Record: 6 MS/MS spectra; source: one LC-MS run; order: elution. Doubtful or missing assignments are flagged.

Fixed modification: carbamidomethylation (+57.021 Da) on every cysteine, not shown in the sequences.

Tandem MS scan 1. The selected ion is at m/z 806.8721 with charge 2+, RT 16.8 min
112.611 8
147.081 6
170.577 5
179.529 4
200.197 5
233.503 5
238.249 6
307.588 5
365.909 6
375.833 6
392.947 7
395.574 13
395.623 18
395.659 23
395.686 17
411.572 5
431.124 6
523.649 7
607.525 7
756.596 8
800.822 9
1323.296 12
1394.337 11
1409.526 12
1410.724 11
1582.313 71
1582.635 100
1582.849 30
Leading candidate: no peptide assigned

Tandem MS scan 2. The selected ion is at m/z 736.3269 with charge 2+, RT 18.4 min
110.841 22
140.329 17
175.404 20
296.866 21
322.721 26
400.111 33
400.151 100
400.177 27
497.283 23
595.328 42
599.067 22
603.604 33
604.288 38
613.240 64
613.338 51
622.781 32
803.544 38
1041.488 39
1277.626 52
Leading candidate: no confident match

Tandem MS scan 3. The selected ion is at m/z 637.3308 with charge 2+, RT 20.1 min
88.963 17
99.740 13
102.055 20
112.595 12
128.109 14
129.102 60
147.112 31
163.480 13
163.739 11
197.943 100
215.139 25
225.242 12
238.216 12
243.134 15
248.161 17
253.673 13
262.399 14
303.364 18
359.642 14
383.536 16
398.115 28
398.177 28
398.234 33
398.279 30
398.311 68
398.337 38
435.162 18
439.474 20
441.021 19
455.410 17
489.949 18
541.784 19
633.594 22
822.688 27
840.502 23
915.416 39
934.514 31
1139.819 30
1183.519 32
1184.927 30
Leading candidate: none found

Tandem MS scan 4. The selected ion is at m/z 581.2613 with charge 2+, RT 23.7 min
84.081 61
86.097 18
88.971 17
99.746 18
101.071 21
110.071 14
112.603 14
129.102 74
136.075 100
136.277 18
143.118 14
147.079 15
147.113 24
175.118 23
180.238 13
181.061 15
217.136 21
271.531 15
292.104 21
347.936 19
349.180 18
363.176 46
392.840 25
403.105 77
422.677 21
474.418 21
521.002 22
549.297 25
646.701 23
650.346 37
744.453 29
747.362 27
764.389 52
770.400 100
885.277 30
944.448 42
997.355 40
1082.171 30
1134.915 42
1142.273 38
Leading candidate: YSM(ox)NTSLSSR
Match confidence: very likely, 85%
Calculated mass: 1160.5132 Da | Intensity explained: 23% | Protein: UPF0160 protein MYG1, mitochondrial (A0A5K4EZL1) | Protein positions: 152-161
Assigned peaks: 86.097 (Imm-L/I) | 136.075 (Imm-Y) | 175.118 (y_1) | 349.180 (y_3) | 549.297 (y_5) | 650.346 (y_6) | 747.362 (y_7-NH3) | 764.389 (y_7)

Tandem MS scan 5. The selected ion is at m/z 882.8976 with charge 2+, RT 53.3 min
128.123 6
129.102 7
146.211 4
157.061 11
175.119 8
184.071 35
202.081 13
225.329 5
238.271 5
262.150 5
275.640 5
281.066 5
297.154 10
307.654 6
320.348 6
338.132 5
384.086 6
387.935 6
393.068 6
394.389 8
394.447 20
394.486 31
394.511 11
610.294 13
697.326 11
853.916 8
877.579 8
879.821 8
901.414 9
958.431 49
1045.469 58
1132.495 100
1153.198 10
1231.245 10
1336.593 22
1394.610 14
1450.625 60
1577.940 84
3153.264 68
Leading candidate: not identified

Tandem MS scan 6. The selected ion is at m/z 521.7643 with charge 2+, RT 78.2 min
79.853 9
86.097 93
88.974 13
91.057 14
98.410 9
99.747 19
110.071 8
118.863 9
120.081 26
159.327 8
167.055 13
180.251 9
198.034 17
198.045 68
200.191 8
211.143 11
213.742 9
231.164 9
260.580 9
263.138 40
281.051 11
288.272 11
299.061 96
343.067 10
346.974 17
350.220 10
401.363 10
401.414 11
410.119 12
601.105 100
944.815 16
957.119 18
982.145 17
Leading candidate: unidentified

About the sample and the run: This sample is of Schistosoma mansoni origin. Recorded for this sample: material: esophageal fragment of adult worm; time: adult, 45 days after mouse infection. The peptides result from digestion with trypsin. Instrument of acquisition: Q Exactive HF.